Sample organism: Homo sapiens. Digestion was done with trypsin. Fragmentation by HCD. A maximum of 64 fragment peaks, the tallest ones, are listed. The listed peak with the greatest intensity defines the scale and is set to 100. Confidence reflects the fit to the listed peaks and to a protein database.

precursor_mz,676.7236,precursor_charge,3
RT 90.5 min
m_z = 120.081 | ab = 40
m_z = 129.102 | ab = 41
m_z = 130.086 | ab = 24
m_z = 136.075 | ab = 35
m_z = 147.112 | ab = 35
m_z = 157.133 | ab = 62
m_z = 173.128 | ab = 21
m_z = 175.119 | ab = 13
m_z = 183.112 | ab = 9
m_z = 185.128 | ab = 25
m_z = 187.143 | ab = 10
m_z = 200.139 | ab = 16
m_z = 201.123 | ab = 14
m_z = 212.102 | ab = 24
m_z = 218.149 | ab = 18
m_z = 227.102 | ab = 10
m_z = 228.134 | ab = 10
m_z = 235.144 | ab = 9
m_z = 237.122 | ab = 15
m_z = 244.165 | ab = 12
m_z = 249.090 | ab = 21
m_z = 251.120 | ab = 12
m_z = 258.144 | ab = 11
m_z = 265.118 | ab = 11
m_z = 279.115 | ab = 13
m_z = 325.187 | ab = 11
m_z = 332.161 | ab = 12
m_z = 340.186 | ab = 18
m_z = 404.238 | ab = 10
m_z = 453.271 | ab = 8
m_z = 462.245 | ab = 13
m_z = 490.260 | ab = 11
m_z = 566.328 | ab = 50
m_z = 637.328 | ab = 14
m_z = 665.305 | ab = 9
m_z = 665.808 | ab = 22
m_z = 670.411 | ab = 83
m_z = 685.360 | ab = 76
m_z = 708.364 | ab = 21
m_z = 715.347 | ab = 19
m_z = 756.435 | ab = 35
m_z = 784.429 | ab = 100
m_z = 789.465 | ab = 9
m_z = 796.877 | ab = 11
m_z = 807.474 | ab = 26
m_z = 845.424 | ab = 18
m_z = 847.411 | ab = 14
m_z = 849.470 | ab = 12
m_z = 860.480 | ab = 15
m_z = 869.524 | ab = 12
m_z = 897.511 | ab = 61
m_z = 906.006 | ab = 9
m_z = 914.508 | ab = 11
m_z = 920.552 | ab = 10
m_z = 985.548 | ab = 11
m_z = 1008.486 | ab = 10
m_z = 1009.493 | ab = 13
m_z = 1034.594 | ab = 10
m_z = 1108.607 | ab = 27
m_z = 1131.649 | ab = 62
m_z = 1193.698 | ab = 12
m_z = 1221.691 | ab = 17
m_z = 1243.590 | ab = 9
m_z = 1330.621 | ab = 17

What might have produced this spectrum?
[Acetyl]-GVTIASGGVLPNIHPELLAK
ID confidence: very likely, 90%

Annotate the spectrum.
129.102 = y(1)-H2O, 130.086 = y(1)-NH3, 147.112 = y(1), 157.133 = int. IA-CO, 185.128 = int. IA, 200.139 = y(2)-H2O, 201.123 = y(2)-NH3, 212.102 = int. PN, 218.149 = y(2), 227.102 = int. PE, 228.134 = int. NI, 325.187 = int. LPN, 340.186 = int. PEL, 404.238 = y(7)++, 453.271 = int. PELL, 462.245 = int. PNIH, 566.328 = y(10)++, 670.411 = y(6), 685.360 = b(8), 784.429 = b(9), 789.465 = y(7)-H2O, 807.474 = y(7), 849.470 = b(17)++, 897.511 = b(10), 906.006 = b(18)++, 920.552 = y(8), 1034.594 = y(9), 1108.607 = b(12), 1131.649 = y(10), 1221.691 = b(13)

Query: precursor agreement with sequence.
A theoretical m/z of 676.7211 puts the error at +3.7 ppm.